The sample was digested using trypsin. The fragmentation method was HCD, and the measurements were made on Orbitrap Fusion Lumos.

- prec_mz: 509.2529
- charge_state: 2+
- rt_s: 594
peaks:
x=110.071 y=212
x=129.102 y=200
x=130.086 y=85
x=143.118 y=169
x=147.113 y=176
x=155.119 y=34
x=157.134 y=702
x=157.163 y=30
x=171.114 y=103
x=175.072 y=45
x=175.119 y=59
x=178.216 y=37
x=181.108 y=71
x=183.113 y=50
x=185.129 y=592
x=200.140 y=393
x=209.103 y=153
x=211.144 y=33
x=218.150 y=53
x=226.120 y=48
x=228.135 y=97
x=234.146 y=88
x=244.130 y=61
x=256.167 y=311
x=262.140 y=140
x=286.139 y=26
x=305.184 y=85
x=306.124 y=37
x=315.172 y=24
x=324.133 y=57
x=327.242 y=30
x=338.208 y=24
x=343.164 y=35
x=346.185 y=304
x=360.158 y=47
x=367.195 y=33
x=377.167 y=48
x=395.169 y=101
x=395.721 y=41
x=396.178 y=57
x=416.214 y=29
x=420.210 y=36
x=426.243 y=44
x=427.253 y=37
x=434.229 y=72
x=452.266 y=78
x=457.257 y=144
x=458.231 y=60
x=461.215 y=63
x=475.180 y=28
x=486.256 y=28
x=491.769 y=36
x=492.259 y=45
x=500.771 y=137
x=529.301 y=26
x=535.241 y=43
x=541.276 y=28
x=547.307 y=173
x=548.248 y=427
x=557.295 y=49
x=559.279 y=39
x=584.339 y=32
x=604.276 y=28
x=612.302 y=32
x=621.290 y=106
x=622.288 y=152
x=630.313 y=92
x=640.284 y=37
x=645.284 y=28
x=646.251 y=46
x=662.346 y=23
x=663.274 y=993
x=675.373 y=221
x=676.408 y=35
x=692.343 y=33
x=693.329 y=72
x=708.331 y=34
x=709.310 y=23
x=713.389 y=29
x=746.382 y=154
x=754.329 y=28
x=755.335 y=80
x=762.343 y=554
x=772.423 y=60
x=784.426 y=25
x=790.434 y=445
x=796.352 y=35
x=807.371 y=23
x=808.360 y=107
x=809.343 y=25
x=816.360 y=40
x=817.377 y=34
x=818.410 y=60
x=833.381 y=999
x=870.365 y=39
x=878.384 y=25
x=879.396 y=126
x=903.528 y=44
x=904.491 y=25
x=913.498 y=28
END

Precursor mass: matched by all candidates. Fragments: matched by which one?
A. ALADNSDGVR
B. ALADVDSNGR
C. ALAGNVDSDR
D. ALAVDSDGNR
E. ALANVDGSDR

Option D: ALAVDSDGNR.

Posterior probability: 0.99
Identified fragments: 833.381 = y8 | 663.274 = y6 | 157.134 = a2 | 185.129 = b2 | 762.343 = y7 | 548.248 = y5 | 256.167 = b3 | 346.185 = y3 | 143.118 = internal AV-CO | 171.114 = internal AV | 461.215 = y4 | 175.119 = y1 | 557.295 = b6 | 646.251 = y6-NH3 | 816.360 = y8-NH3 | 286.139 = internal AVD | 529.301 = a6
Looks chimeric with: NLDKLEASK/2 at m/z 509.28, with 147.113 = y1 | 228.135 = b2 | 234.146 = y2 | 305.184 = y3 | 343.164 = b3 | 434.229 = y4 | 713.389 = b6 | 784.426 = b7 | 790.434 = y7